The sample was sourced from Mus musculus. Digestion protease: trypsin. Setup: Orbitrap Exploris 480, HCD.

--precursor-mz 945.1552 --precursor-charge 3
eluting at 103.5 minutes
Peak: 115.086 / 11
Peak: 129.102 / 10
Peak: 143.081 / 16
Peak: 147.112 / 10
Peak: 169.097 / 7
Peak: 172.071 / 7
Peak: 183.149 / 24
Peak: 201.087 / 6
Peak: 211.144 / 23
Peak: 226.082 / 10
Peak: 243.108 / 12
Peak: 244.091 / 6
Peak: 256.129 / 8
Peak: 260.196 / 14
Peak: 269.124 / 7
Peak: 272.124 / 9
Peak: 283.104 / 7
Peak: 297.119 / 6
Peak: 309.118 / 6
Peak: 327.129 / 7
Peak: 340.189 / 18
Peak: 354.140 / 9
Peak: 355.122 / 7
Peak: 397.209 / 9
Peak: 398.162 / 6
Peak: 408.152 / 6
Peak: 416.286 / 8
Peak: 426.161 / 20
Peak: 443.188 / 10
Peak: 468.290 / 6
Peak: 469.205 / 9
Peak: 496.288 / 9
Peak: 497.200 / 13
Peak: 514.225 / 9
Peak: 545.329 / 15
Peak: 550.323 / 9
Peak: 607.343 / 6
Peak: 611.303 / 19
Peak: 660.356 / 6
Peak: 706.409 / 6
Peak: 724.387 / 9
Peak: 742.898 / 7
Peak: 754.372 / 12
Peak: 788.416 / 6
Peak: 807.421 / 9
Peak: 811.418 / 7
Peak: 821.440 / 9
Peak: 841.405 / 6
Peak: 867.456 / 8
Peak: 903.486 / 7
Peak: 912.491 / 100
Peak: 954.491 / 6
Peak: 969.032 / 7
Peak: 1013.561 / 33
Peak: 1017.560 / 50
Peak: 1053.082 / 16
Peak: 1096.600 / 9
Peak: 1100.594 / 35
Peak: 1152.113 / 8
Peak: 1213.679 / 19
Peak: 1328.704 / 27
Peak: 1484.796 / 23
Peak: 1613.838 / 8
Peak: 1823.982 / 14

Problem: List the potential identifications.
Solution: AAENGAQSAPLPLEGVDISPKQDEGVLK, 99%

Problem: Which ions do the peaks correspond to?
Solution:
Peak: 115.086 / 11 [a2]
Peak: 129.102 / 10 [y1-H2O]
Peak: 143.081 / 16 [b2]
Peak: 147.112 / 10 [y1]
Peak: 169.097 / 7 [internal AP]
Peak: 172.071 / 7 [internal NG]
Peak: 183.149 / 24 [internal PL-CO]
Peak: 201.087 / 6 [internal AE]
Peak: 211.144 / 23 [internal PL]
Peak: 226.082 / 10 [internal EN-H2O]
Peak: 243.108 / 12 [internal NGA]
Peak: 244.091 / 6 [internal EN]
Peak: 256.129 / 8 [internal SAP]
Peak: 260.196 / 14 [y2]
Peak: 269.124 / 7 [unassigned]
Peak: 272.124 / 9 [b3]
Peak: 283.104 / 7 [unassigned]
Peak: 297.119 / 6 [unassigned]
Peak: 309.118 / 6 [unassigned]
Peak: 327.129 / 7 [unassigned]
Peak: 340.189 / 18 [internal PLE]
Peak: 354.140 / 9 [unassigned]
Peak: 355.122 / 7 [unassigned]
Peak: 397.209 / 9 [internal PLEG]
Peak: 398.162 / 6 [unassigned]
Peak: 408.152 / 6 [unassigned]
Peak: 416.286 / 8 [y4]
Peak: 426.161 / 20 [b5-NH3]
Peak: 443.188 / 10 [b5]
Peak: 468.290 / 6 [unassigned]
Peak: 469.205 / 9 [unassigned]
Peak: 496.288 / 9 [unassigned]
Peak: 497.200 / 13 [b6-NH3]
Peak: 514.225 / 9 [b6]
Peak: 545.329 / 15 [y5]
Peak: 550.323 / 9 [internal PLPLE]
Peak: 607.343 / 6 [y11²⁺]
Peak: 611.303 / 19 [internal PLEGVD]
Peak: 660.356 / 6 [y6]
Peak: 706.409 / 6 [unassigned]
Peak: 724.387 / 9 [unassigned]
Peak: 742.898 / 7 [y14²⁺]
Peak: 754.372 / 12 [unassigned]
Peak: 788.416 / 6 [y7]
Peak: 807.421 / 9 [y15²⁺]
Peak: 811.418 / 7 [unassigned]
Peak: 821.440 / 9 [unassigned]
Peak: 841.405 / 6 [unassigned]
Peak: 867.456 / 8 [unassigned]
Peak: 903.486 / 7 [y17-H2O²⁺]
Peak: 912.491 / 100 [y17²⁺]
Peak: 954.491 / 6 [unassigned]
Peak: 969.032 / 7 [y18²⁺]
Peak: 1013.561 / 33 [y9]
Peak: 1017.560 / 50 [y19²⁺]
Peak: 1053.082 / 16 [y20²⁺]
Peak: 1096.600 / 9 [y21²⁺]
Peak: 1100.594 / 35 [y10]
Peak: 1152.113 / 8 [y22-NH3²⁺]
Peak: 1213.679 / 19 [y11]
Peak: 1328.704 / 27 [y12]
Peak: 1484.796 / 23 [y14]
Peak: 1613.838 / 8 [y15]
Peak: 1823.982 / 14 [y17]

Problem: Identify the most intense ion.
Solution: The signal at m/z 912.491 corresponds to y17²⁺, namely the last 17 residues (PLEGVDISPKQDEGVLK), charge 2+.